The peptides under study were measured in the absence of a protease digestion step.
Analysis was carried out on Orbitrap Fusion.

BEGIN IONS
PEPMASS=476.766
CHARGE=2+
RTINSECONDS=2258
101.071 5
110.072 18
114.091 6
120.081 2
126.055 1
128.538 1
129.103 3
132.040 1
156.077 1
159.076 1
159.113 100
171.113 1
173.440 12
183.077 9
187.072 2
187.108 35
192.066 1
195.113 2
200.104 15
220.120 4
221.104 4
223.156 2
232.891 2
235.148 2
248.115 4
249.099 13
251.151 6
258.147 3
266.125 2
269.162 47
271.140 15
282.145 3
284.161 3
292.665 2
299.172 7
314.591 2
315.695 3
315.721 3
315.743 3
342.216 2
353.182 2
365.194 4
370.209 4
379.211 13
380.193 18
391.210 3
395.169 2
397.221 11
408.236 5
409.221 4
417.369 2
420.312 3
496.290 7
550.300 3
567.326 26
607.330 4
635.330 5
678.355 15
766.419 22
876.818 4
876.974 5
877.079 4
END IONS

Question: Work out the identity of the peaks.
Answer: 269.16 = y2 | 397.22 = y3 | 496.29 = y4 | 567.33 = y5 | 766.42 = y7 | 187.11 = b2 | 258.15 = b3 | 114.09 = y1-H2O | 251.15 = y2-H2O | 379.21 = y3-H2O | 380.19 = y3-NH3 | 550.30 = y5-NH3 | 678.36 = y6-NH3 | 159.11 = a2 | 171.11 = int VA | 200.10 = int AQ | 266.13 = int QH | 271.14 = int AQA | 299.17 = int VAQ | 365.19 = int VQH | 370.21 = int VAQA | 101.07 = Q immonium | 110.07 = H immonium

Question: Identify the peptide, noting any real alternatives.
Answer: SVAQAVQHL
P(correct): 99%
Runners-up: none found